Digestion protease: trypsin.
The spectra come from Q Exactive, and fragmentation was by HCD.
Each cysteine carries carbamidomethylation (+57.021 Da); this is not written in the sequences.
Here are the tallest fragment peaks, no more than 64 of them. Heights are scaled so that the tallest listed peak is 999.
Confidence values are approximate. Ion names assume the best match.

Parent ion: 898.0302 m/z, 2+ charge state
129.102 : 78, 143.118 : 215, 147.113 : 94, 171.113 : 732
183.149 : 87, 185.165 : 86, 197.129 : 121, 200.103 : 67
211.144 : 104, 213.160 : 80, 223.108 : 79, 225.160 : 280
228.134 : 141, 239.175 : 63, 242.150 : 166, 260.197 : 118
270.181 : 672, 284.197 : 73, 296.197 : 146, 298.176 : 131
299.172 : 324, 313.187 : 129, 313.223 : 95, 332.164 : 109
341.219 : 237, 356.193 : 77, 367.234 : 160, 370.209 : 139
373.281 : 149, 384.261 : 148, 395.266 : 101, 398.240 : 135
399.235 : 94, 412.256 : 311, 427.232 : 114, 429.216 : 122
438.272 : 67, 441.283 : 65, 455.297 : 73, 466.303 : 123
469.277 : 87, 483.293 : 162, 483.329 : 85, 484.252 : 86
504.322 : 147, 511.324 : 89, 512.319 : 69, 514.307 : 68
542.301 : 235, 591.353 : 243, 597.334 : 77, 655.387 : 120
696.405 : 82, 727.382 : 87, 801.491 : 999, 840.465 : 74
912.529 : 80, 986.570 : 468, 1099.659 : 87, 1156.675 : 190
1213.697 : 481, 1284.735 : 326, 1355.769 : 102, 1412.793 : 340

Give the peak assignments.
147.113 [y1 +K], 171.113 [b2 +VA], 228.134 [b3 +G], 299.172 [b4 +A], 412.256 [b5 +L], 469.277 [b6 +G], 696.405 [b9 +IGG], 129.102 [y1-H2O], 655.387 [y13-NH3 2+], 143.118 [a2], 384.261 [a5], 441.283 [a6], 200.103 [internal AGA], 242.150 [internal GAL], 284.197 [internal LGI], 313.187 [internal AGAL], 313.223 [internal LAK], 341.219 [internal LGIG]

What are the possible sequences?
* VAGALGIGGGLLLAKELDK: fairly high, 90%

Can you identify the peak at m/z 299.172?
Peak m/z 299.172 -> b4: the first 4 residues (VAGA), charge 1+.

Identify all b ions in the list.
b2, b3, b4, b5, b6 and b9.